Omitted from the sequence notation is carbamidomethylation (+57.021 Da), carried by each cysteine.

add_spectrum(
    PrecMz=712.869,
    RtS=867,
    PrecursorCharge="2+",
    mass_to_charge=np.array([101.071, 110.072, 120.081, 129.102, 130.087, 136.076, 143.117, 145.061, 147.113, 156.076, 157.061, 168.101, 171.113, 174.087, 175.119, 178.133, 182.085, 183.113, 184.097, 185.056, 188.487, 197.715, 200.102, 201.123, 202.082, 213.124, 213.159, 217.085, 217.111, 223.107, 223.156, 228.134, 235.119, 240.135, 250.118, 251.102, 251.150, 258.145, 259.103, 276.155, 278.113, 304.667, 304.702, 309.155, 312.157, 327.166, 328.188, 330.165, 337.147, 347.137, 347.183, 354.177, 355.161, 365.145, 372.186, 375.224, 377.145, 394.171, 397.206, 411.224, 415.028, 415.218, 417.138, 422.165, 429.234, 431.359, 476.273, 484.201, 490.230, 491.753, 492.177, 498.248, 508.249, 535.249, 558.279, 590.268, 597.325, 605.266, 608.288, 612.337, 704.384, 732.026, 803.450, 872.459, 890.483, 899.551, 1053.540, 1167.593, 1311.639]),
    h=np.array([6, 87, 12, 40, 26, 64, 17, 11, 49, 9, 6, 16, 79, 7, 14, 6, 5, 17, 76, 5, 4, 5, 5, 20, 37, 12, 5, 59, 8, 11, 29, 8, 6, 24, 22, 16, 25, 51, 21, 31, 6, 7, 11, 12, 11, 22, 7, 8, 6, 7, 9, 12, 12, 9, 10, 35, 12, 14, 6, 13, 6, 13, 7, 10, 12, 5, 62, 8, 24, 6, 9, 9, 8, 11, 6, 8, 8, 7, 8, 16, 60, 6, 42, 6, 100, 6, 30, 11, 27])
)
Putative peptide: IGSNYSVK[Succinyl]TVEK
Est. probability: 0.99
Calculated monoisotopic mass: 1423.7195 Da; Matched intensity: 62%; Bond coverage: 11 of 11
Ions assigned: y1 (147.113) | y2 (276.155) | y3 (375.224) | y4 (476.273) | y5 (704.384) | y6 (803.450) | y7 (890.483) | y8 (1053.540) | y9 (1167.593) | y11 (1311.639) | b2 (171.113) | b3 (258.145) | b4 (372.186) | b5 (535.249) | y1-18 (129.102) | y1-17 (130.087) | b3-18 (240.135) | b4-18 (354.177) | b4-17 (355.161) | a2 (143.117) | internal-GS (145.061) | internal-SN-28 (174.087) | internal-TV-18 (183.113) | internal-TV (201.123) | internal-SN (202.082) | internal-YS-28 (223.107) | internal-NY-28 (250.118) | internal-YS (251.102) | internal-GSN (259.103) | internal-NY (278.113) | internal-K[Succinyl]T-18 (312.157) | internal-VK[Succinyl] (328.188) | internal-K[Succinyl]T (330.165) | internal-SNY-18 (347.137) | internal-SNY (365.145) | internal-SVK[Succinyl]-18 (397.206) | internal-VK[Succinyl]T-18 (411.224) | internal-SVK[Succinyl] (415.218) | internal-GSNY (422.165) | internal-VK[Succinyl]T (429.234) | internal-K[Succinyl]TVE (558.279) | Y immonium (136.076)

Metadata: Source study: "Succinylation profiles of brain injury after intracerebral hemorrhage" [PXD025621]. Biological source: Mus musculus. Experimental condition: strain: C57BL/6; material: brain tissue; treatment: sham (saline injection); time: 3 days after surgery; extract: succinyllysine-enriched peptides. Protein digestion was performed with trypsin. Run on Q Exactive HF, fragmented with HCD.